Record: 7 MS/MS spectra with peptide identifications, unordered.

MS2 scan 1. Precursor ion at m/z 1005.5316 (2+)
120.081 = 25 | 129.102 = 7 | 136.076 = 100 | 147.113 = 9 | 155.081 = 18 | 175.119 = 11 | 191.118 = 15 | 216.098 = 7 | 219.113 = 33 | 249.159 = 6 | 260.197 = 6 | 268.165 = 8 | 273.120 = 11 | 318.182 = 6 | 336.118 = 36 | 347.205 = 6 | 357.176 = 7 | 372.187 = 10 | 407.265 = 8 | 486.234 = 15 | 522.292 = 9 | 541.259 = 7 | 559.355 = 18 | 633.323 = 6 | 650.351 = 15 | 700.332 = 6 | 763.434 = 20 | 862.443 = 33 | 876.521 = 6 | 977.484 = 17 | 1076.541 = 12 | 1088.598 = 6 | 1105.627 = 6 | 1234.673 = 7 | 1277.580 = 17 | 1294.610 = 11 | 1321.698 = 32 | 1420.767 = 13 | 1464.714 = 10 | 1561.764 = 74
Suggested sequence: FAVGSQVSEQTIIQDFLK (0.99)
Formula: C91H144N22O29; Theoretical neutral mass: 2009.0470 Da; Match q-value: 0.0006; Order not fixed by the main ion series: F1-A2, G4-Q6, Q10-T11
Identified fragments:
120.081 = 25 <imm. F> | 129.102 = 7 <y1-H2O> | 136.076 = 100 <?> | 147.113 = 9 <y1> | 155.081 = 18 <?> | 175.119 = 11 <?> | 191.118 = 15 <a2> | 216.098 = 7 <?> | 219.113 = 33 <b2> | 249.159 = 6 <?> | 260.197 = 6 <y2> | 268.165 = 8 <?> | 273.120 = 11 <internal GSQ> | 318.182 = 6 <b3> | 336.118 = 36 <?> | 347.205 = 6 <?> | 357.176 = 7 <internal IQD> | 372.187 = 10 <internal VGSQ> | 407.265 = 8 <y3> | 486.234 = 15 <?> | 522.292 = 9 <y4> | 541.259 = 7 <?> | 559.355 = 18 <?> | 633.323 = 6 <y5-NH3> | 650.351 = 15 <y5> | 700.332 = 6 <?> | 763.434 = 20 <y6> | 862.443 = 33 <?> | 876.521 = 6 <y7> | 977.484 = 17 <?> | 1076.541 = 12 <?> | 1088.598 = 6 <y9-NH3> | 1105.627 = 6 <y9> | 1234.673 = 7 <y10> | 1277.580 = 17 <?> | 1294.610 = 11 <?> | 1321.698 = 32 <y11> | 1420.767 = 13 <y12> | 1464.714 = 10 <?> | 1561.764 = 74 <?>

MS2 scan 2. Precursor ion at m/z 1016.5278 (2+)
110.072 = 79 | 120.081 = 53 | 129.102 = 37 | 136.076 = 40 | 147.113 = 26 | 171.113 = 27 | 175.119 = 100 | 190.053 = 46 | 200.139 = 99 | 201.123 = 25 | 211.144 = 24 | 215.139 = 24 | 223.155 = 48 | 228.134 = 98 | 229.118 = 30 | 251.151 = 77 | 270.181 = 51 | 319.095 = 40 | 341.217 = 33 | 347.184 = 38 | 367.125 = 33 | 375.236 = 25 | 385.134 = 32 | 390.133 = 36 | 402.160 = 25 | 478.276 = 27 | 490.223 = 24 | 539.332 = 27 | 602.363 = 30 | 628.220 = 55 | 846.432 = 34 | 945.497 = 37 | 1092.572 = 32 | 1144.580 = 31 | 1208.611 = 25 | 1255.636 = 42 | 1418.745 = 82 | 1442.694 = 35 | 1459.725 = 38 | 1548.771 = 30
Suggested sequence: HLNIINFSYIVLDEADR (0.90)
Formula: C92H142N24O28; Theoretical neutral mass: 2031.0425 Da; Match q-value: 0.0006; Order not fixed by the main ion series: H1-L2, N3-I4, I5-D13, E14-D16
Identified fragments:
110.072 = 79 <imm. H> | 120.081 = 53 <imm. F> | 129.102 = 37 <?> | 136.076 = 40 <imm. Y> | 147.113 = 26 <?> | 171.113 = 27 <?> | 175.119 = 100 <y1> | 190.053 = 46 <?> | 200.139 = 99 <?> | 201.123 = 25 <?> | 211.144 = 24 <?> | 215.139 = 24 <?> | 223.155 = 48 <a2> | 228.134 = 98 <?> | 229.118 = 30 <?> | 251.151 = 77 <b2> | 270.181 = 51 <?> | 319.095 = 40 <?> | 341.217 = 33 <internal LNI> | 347.184 = 38 <b3-H2O> | 367.125 = 33 <?> | 375.236 = 25 <?> | 385.134 = 32 <?> | 390.133 = 36 <?> | 402.160 = 25 <?> | 478.276 = 27 <b4> | 490.223 = 24 <y4> | 539.332 = 27 <?> | 602.363 = 30 <?> | 628.220 = 55 <?> | 846.432 = 34 <?> | 945.497 = 37 <?> | 1092.572 = 32 <?> | 1144.580 = 31 <?> | 1208.611 = 25 <?> | 1255.636 = 42 <?> | 1418.745 = 82 <?> | 1442.694 = 35 <?> | 1459.725 = 38 <?> | 1548.771 = 30 <?>

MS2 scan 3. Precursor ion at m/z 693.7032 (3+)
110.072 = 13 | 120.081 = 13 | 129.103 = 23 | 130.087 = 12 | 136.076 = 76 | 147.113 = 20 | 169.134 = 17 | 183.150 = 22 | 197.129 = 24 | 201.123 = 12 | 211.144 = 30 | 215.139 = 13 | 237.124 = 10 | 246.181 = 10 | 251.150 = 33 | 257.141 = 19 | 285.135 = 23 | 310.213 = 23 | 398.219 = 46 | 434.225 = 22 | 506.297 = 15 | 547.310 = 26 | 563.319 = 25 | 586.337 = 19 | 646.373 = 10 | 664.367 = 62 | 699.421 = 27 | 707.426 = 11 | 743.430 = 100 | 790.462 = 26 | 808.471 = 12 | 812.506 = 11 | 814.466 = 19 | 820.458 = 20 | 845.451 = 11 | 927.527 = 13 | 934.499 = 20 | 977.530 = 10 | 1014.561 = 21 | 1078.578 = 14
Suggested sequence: KPFNVLIDSMNGVTGPYVK (0.99)
Formula: C95H151N23O27S; Theoretical neutral mass: 2078.0870 Da; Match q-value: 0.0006; Order not fixed by the main ion series: K1-V5, G12-V13, P16-Y17
Identified fragments:
110.072 = 13 <?> | 120.081 = 13 <imm. F> | 129.103 = 23 <y1-H2O> | 130.087 = 12 <y1-NH3> | 136.076 = 76 <imm. Y> | 147.113 = 20 <y1> | 169.134 = 17 <?> | 183.150 = 22 <?> | 197.129 = 24 <?> | 201.123 = 12 <?> | 211.144 = 30 <?> | 215.139 = 13 <?> | 237.124 = 10 <?> | 246.181 = 10 <y2> | 251.150 = 33 <?> | 257.141 = 19 <?> | 285.135 = 23 <?> | 310.213 = 23 <?> | 398.219 = 46 <?> | 434.225 = 22 <?> | 506.297 = 15 <y4> | 547.310 = 26 <?> | 563.319 = 25 <y5> | 586.337 = 19 <b5> | 646.373 = 10 <?> | 664.367 = 62 <y6> | 699.421 = 27 <b6> | 707.426 = 11 <?> | 743.430 = 100 <?> | 790.462 = 26 <?> | 808.471 = 12 <?> | 812.506 = 11 <b7> | 814.466 = 19 <?> | 820.458 = 20 <y8> | 845.451 = 11 <?> | 927.527 = 13 <b8> | 934.499 = 20 <y9> | 977.530 = 10 <?> | 1014.561 = 21 <b9> | 1078.578 = 14 <?>

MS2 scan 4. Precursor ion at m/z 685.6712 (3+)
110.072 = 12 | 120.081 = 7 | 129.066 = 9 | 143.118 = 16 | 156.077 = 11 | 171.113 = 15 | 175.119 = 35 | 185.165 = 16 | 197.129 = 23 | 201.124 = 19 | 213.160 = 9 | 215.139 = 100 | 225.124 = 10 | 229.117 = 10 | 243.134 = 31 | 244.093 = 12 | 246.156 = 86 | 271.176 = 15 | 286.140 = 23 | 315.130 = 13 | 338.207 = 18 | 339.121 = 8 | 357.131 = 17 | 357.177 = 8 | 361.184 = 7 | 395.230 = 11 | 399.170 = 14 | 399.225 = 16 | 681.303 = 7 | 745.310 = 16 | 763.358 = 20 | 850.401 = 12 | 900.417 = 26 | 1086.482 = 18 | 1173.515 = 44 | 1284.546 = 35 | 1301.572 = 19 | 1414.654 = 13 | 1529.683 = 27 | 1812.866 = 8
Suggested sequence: EILGIDIQSGEHSSVEDAR (0.99)
Formula: C85H139N25O34; Theoretical neutral mass: 2053.9916 Da; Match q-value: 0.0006; Order not fixed by the main ion series: E1-I2, G4-I5, G10-E11, S13-E16
Identified fragments:
110.072 = 12 <imm. H> | 120.081 = 7 <?> | 129.066 = 9 <?> | 143.118 = 16 <internal LG-CO> | 156.077 = 11 <?> | 171.113 = 15 <internal LG> | 175.119 = 35 <y1> | 185.165 = 16 <?> | 197.129 = 23 <?> | 201.124 = 19 <internal ID-CO> | 213.160 = 9 <?> | 215.139 = 100 <a2> | 225.124 = 10 <b2-H2O> | 229.117 = 10 <internal ID> | 243.134 = 31 <b2> | 244.093 = 12 <?> | 246.156 = 86 <y2> | 271.176 = 15 <?> | 286.140 = 23 <internal GID> | 315.130 = 13 <?> | 338.207 = 18 <b3-H2O> | 339.121 = 8 <?> | 357.131 = 17 <?> | 357.177 = 8 <internal DIQ> | 361.184 = 7 <y3> | 395.230 = 11 <b4-H2O> | 399.170 = 14 <?> | 399.225 = 16 <internal LGID> | 681.303 = 7 <?> | 745.310 = 16 <?> | 763.358 = 20 <y7> | 850.401 = 12 <y16²⁺> | 900.417 = 26 <y8> | 1086.482 = 18 <y10> | 1173.515 = 44 <y11> | 1284.546 = 35 <y12-NH3> | 1301.572 = 19 <y12> | 1414.654 = 13 <y13> | 1529.683 = 27 <y14> | 1812.866 = 8 <y17>

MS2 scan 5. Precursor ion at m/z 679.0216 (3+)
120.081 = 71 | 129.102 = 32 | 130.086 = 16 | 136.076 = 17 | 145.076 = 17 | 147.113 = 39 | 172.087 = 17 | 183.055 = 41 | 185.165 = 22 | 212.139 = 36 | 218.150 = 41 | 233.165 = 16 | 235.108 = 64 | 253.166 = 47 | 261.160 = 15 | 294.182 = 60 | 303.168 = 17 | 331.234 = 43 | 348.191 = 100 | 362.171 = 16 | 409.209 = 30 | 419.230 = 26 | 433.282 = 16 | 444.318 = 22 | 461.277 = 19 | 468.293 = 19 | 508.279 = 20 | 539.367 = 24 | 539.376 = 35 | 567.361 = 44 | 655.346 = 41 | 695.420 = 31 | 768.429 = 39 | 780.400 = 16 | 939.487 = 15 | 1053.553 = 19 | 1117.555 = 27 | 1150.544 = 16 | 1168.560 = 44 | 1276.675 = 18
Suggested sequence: IRPTVQEDGGDVLFVDFK (0.99)
Formula: C92H143N23O29; Theoretical neutral mass: 2034.0422 Da; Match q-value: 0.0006; Order not fixed by the main ion series: I1-T4, E7-D8, G9-D11
Identified fragments:
120.081 = 71 <imm. F> | 129.102 = 32 <y1-H2O> | 130.086 = 16 <y1-NH3> | 136.076 = 17 <?> | 145.076 = 17 <?> | 147.113 = 39 <y1> | 172.087 = 17 <?> | 183.055 = 41 <?> | 185.165 = 22 <?> | 212.139 = 36 <?> | 218.150 = 41 <?> | 233.165 = 16 <internal LF-CO> | 235.108 = 64 <?> | 253.166 = 47 <b2-NH3> | 261.160 = 15 <internal LF> | 294.182 = 60 <y2> | 303.168 = 17 <?> | 331.234 = 43 <?> | 348.191 = 100 <?> | 362.171 = 16 <internal FVD> | 409.209 = 30 <y3> | 419.230 = 26 <?> | 433.282 = 16 <?> | 444.318 = 22 <?> | 461.277 = 19 <?> | 468.293 = 19 <b4> | 508.279 = 20 <y4> | 539.367 = 24 <a5> | 539.376 = 35 <?> | 567.361 = 44 <b5> | 655.346 = 41 <y5> | 695.420 = 31 <b6> | 768.429 = 39 <y6> | 780.400 = 16 <?> | 939.487 = 15 <b8> | 1053.553 = 19 <?> | 1117.555 = 27 <?> | 1150.544 = 16 <b11-H2O> | 1168.560 = 44 <b11> | 1276.675 = 18 <?>

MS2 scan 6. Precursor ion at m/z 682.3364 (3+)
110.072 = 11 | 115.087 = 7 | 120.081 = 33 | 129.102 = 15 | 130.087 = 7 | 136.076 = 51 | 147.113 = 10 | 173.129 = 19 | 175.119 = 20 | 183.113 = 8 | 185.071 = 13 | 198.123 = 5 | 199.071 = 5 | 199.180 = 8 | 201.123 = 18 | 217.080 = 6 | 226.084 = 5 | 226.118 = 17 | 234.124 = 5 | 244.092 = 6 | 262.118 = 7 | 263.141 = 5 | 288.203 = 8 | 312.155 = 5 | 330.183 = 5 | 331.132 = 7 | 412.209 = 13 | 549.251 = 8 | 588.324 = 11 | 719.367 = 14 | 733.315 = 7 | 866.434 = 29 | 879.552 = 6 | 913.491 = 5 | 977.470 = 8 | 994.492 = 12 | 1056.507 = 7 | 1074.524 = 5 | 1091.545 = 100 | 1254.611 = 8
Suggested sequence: LSENFSLYPQFMYHLR (0.99)
Formula: C96H137N23O25S; Theoretical neutral mass: 2043.9877 Da; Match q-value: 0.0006; Order not fixed by the main ion series: L1-S2, E3-L7, Y13-H14
Identified fragments:
110.072 = 11 <imm. H> | 115.087 = 7 <?> | 120.081 = 33 <imm. F> | 129.102 = 15 <?> | 130.087 = 7 <?> | 136.076 = 51 <imm. Y> | 147.113 = 10 <?> | 173.129 = 19 <a2> | 175.119 = 20 <y1> | 183.113 = 8 <b2-H2O> | 185.071 = 13 <?> | 198.123 = 5 <internal PQ-CO> | 199.071 = 5 <internal SE-H2O> | 199.180 = 8 <?> | 201.123 = 18 <b2> | 217.080 = 6 <internal SE> | 226.084 = 5 <internal EN-H2O> | 226.118 = 17 <internal PQ> | 234.124 = 5 <internal NF-CO> | 244.092 = 6 <internal EN> | 262.118 = 7 <internal NF> | 263.141 = 5 <?> | 288.203 = 8 <y2> | 312.155 = 5 <b3-H2O> | 330.183 = 5 <?> | 331.132 = 7 <?> | 412.209 = 13 <?> | 549.251 = 8 <?> | 588.324 = 11 <y4> | 719.367 = 14 <y5> | 733.315 = 7 <?> | 866.434 = 29 <y6> | 879.552 = 6 <?> | 913.491 = 5 <?> | 977.470 = 8 <y7-NH3> | 994.492 = 12 <y7> | 1056.507 = 7 <?> | 1074.524 = 5 <y8-NH3> | 1091.545 = 100 <y8> | 1254.611 = 8 <y9>

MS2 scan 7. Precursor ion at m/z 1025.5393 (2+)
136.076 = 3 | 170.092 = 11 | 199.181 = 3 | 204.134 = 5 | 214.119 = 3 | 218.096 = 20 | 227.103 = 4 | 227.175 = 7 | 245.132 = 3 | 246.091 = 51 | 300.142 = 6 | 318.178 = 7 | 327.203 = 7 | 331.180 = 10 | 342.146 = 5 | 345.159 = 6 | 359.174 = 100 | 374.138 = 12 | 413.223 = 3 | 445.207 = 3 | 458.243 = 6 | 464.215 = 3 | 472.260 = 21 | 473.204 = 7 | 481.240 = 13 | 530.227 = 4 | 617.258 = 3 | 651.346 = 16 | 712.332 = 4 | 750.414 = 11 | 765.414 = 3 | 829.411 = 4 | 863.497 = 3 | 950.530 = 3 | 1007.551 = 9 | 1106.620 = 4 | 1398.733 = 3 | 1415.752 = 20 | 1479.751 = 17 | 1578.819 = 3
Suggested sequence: NMIIVPEM[+15.9949]VGSIVGIYNGK (0.99)
Formula: C91H152N22O27S2; Theoretical neutral mass: 2049.0639 Da; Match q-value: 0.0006; Order not fixed by the main ion series: N1-M2, P6-M8, G14-I15, G18-K19
Identified fragments:
136.076 = 3 <imm. Y> | 170.092 = 11 <?> | 199.181 = 3 <internal II-CO> | 204.134 = 5 <y2> | 214.119 = 3 <?> | 218.096 = 20 <a2> | 227.103 = 4 <internal PE> | 227.175 = 7 <internal II> | 245.132 = 3 <internal MI> | 246.091 = 51 <b2> | 300.142 = 6 <?> | 318.178 = 7 <y3> | 327.203 = 7 <?> | 331.180 = 10 <a3> | 342.146 = 5 <b3-NH3> | 345.159 = 6 <?> | 359.174 = 100 <b3> | 374.138 = 12 <internal PEM[+15.9949]> | 413.223 = 3 <?> | 445.207 = 3 <?> | 458.243 = 6 <?> | 464.215 = 3 <y4-NH3> | 472.260 = 21 <b4> | 473.204 = 7 <internal VPEM[+15.9949]> | 481.240 = 13 <y4> | 530.227 = 4 <internal PEM[+15.9949]VG> | 617.258 = 3 <internal PEM[+15.9949]VGS> | 651.346 = 16 <y6> | 712.332 = 4 <?> | 750.414 = 11 <y7> | 765.414 = 3 <?> | 829.411 = 4 <?> | 863.497 = 3 <y8> | 950.530 = 3 <y9> | 1007.551 = 9 <y10> | 1106.620 = 4 <y11> | 1398.733 = 3 <?> | 1415.752 = 20 <y14-CH4SO> | 1479.751 = 17 <y14> | 1578.819 = 3 <y15>

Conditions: Species in the dataset: Spodoptera frugiperda and Trichoplusia ni. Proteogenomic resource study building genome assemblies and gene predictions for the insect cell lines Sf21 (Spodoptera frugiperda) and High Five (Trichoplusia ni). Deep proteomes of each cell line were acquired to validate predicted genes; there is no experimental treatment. Proteins were digested with trypsin. Charge deconvolution was applied to those fragments whose charge was readable.